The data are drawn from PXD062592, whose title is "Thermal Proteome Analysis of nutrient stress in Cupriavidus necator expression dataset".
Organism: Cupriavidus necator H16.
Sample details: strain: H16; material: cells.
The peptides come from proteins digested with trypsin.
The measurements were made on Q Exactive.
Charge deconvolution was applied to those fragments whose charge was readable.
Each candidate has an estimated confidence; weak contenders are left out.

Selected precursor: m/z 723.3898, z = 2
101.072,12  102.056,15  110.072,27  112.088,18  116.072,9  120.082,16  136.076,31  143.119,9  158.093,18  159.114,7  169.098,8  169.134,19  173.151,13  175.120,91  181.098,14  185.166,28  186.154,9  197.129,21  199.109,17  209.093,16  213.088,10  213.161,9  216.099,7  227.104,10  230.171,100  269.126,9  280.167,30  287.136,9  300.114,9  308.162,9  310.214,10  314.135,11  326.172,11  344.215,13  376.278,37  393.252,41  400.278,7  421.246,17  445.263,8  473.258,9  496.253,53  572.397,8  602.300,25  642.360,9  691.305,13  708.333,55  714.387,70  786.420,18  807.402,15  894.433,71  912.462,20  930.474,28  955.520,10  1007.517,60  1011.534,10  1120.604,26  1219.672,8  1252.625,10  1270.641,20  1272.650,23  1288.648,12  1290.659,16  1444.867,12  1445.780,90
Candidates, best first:
1) EPVILSVPDTYGR (90%)
Modifications: none | Formula: C65H104N16O21 | Mass error: +6.1 ppm | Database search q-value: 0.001 | Organism: Cupriavidus necator | Measured neutral mass: 1444.765 Da
Interpreted peaks:
- y1, 175.120
- y4, 496.253
- y6, 708.333
- y7, 807.402
- y8, 894.433
- y9, 1007.517
- y10, 1120.604
- y11, 1219.672
- b2, 227.104
- b3, 326.172
- y1-NH3, 158.093
- y6-NH3, 691.305
- b2-H2O, 209.093
- b3-H2O, 308.162
- b4-H2O, 421.246
- a1, 102.056
- a2, 199.109
- precursor-H2O++, 714.387
- PV-CO internal, 169.134
- VI-CO internal, 185.166
- PV internal, 197.129
- PD internal, 213.088
- VI internal, 213.161
- PVI internal, 310.214
- PDT internal, 314.135
- Imm-R-NH3, 112.088
- Imm-Y, 136.076